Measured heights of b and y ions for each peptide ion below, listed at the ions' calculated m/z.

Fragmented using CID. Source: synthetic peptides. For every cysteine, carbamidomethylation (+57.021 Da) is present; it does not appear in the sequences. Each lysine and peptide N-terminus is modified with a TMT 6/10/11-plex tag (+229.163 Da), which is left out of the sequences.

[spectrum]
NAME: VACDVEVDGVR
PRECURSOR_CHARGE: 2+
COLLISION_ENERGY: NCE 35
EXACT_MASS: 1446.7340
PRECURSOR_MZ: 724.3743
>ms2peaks
329.239; 100 = b1
331.209; 609 = y3
400.276; 60 = b2
446.236; 20 = y4
545.304; 150 = y5
560.306; 40 = b3
674.347; 60 = y6
675.333; 519 = b4
773.415; 420 = y7
774.402; 120 = b5
888.442; 40 = y8
903.444; 290 = b6
1002.513; 100 = b7
1048.473; 90 = y9
1117.540; 999 = b8
1119.510; 280 = y10
1174.561; 70 = b9
1273.630; 70 = b10

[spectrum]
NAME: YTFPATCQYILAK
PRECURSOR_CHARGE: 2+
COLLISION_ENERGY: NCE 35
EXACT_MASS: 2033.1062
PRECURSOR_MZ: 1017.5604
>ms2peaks
376.276; 160 = y1
393.234; 180 = b1
447.313; 210 = y2
494.281; 280 = b2
560.397; 240 = y3
562.820; 10 = y7(2+)
613.344; 180 = y8(2+)
641.350; 470 = b3
673.481; 120 = y4
697.389; 70 = y10(2+)
738.402; 30 = b4
770.923; 40 = y11(2+)
809.440; 120 = b5
836.544; 100 = y5
910.487; 110 = b6
964.603; 140 = y6
1070.518; 40 = b7
1124.634; 120 = y7
1198.576; 80 = b8
1225.681; 130 = y8
1296.718; 60 = y9
1361.640; 110 = b9
1393.771; 999 = y10
1474.724; 200 = b10
1540.839; 170 = y11
1587.808; 150 = b11
1641.887; 200 = y12
1658.845; 130 = b12

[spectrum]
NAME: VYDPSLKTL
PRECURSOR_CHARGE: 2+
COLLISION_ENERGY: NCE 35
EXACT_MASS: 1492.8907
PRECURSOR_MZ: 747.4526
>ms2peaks
329.239; 80 = b1
492.302; 50 = b2
590.407; 40 = y3
607.329; 999 = b3
631.381; 80 = b7(2+)
681.905; 90 = b8(2+)
703.492; 20 = y4
791.414; 10 = b5
887.576; 969 = y6
904.498; 20 = b6
1002.603; 50 = y7
1165.667; 110 = y8

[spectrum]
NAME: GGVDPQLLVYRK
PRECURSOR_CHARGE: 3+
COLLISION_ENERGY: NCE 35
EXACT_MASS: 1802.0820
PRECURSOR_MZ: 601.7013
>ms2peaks
376.276; 30 = y1
443.282; 10 = b3
510.842; 10 = y6(2+)
558.308; 410 = b4
623.398; 999 = y8(2+)
714.414; 20 = b11(2+)
783.420; 20 = b6

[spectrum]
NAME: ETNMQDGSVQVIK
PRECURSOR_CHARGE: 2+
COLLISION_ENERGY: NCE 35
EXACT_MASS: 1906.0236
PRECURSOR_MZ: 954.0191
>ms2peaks
359.213; 170 = b1
376.276; 500 = y1
460.260; 110 = b2
489.360; 410 = y2
537.821; 20 = y8(2+)
574.303; 290 = b3
588.428; 240 = y3
705.344; 310 = b4
716.487; 290 = y4
815.555; 160 = y5
833.402; 380 = b5
902.587; 80 = y6
948.429; 140 = b6
959.609; 999 = y7
1005.451; 90 = b7
1074.636; 330 = y8
1092.483; 190 = b8
1191.551; 220 = b9
1202.694; 160 = y9
1319.610; 280 = b10
1333.735; 110 = y10
1418.678; 330 = b11
1447.778; 90 = y11
1531.762; 400 = b12
1548.825; 160 = y12

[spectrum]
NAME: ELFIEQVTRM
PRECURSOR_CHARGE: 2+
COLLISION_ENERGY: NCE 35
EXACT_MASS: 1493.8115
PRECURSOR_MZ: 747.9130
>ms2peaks
359.213; 615 = b1
407.207; 77 = y3
472.297; 461 = b2
506.276; 77 = y4
619.365; 922 = b3
634.334; 922 = y5
673.388; 692 = b9(2+)
732.449; 653 = b4
763.377; 307 = y6
861.492; 999 = b5
876.461; 461 = y7
989.551; 653 = b6
1023.529; 615 = y8
1088.619; 384 = b7
1136.613; 692 = y9
1189.667; 115 = b8